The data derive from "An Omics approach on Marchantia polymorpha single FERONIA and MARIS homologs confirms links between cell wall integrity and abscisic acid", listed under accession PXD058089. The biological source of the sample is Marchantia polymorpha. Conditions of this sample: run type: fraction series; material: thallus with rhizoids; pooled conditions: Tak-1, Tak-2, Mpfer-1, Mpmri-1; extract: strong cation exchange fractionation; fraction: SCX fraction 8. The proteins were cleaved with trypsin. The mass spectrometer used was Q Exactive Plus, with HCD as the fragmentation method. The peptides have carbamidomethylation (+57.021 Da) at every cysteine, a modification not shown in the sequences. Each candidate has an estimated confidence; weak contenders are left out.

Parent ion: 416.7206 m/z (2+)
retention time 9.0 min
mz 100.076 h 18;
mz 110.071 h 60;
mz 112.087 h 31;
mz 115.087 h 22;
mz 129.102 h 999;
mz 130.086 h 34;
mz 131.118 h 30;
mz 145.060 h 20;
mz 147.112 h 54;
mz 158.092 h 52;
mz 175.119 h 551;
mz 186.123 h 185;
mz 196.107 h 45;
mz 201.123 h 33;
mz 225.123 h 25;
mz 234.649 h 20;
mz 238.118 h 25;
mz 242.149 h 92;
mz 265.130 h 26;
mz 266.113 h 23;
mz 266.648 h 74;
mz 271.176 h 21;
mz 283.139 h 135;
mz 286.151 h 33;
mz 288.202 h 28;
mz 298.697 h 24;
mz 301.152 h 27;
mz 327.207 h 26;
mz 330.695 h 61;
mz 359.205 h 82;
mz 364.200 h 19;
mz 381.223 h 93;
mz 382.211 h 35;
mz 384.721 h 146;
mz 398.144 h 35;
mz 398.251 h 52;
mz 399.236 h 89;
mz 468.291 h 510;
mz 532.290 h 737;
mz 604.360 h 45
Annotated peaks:
y1 175.119
y2 288.202
y4 532.290
y4++ 266.648
y5++ 330.695
y6++ 359.205
b3 301.152
y1-NH3 158.092
y2-NH3 271.176
y4-CH4SO 468.291
y4-CH4SO++ 234.649
y5-CH4SO++ 298.697
y6-CH4SO++ 327.207
b3-H2O 283.139
a2 145.060
precursor-CH4SO++ 384.721
imm. R-NH3 112.087
Putative peptide: DGKPM[+15.9949]LR
Confidence in the match: 99%
Mods: oxidation on M5; Mass error: -0.8 ppm; Backbone bonds with an ion: 5 of 6; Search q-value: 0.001